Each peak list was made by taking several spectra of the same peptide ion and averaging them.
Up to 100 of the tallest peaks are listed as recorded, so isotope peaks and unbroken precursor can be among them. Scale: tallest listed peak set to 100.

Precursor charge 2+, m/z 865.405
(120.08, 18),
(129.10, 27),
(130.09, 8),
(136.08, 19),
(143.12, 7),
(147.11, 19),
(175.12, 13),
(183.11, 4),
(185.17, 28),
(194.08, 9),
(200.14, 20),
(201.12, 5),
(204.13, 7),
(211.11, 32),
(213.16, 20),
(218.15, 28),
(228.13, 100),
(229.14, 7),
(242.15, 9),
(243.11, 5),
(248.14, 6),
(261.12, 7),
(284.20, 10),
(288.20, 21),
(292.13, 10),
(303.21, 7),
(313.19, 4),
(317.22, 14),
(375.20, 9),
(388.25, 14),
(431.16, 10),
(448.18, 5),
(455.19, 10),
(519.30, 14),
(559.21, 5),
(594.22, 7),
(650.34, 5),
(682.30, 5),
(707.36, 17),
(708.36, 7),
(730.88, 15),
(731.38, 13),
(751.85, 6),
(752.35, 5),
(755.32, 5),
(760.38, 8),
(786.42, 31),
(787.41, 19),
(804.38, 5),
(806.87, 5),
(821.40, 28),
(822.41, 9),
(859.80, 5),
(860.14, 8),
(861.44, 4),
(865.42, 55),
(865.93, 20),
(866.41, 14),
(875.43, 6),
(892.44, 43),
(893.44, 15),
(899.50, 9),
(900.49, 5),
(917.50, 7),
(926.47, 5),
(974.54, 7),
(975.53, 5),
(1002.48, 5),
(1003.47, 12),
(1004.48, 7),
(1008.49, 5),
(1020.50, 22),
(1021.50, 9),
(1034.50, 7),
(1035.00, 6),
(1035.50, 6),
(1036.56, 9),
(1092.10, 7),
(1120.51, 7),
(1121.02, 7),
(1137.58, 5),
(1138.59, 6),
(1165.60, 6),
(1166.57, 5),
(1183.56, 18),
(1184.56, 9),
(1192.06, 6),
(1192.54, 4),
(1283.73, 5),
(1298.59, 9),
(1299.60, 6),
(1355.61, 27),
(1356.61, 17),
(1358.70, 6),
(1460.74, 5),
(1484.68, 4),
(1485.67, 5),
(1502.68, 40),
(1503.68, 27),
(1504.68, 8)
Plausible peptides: {"VQFGDYQANGMMAVAK": 0.70, "VQFGN(+0.98)YQANGMMAVAK": 0.20}
Assigned peaks, assuming the first:
120.08 Imm-F
129.10 y1-H2O
130.09 y1-NH3
136.08 Imm-Y
147.11 y1
200.14 a2
201.12 y2-NH3
211.11 b2-NH3
218.15 y2
228.13 b2
229.14 b2 isotope
242.15 AVA internal
243.11 ANG internal
292.13 YQ internal
317.22 y3
375.20 b3
388.25 y4
448.18 QFGD internal
519.30 y5
650.34 y6
707.36 y7
708.36 y7 isotope
751.85 y14²⁺
752.35 y14²⁺ isotope
804.38 y8-NH3
806.87 y15-H2O²⁺
821.40 y8
822.41 y8 isotope
892.44 y9
893.44 y9 isotope
1003.47 y10-NH3
1004.48 y10-NH3 isotope
1020.50 y10
1021.50 y10 isotope
1183.56 y11
1184.56 y11 isotope
1298.59 y12
1299.60 y12 isotope
1355.61 y13
1356.61 y13 isotope
1484.68 y14-H2O
1485.67 y14-H2O isotope
1502.68 y14
1503.68 y14 isotope
1504.68 y14 2nd isotope

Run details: Sample origin: Escherichia coli. Spectra were acquired by HCD fragmentation.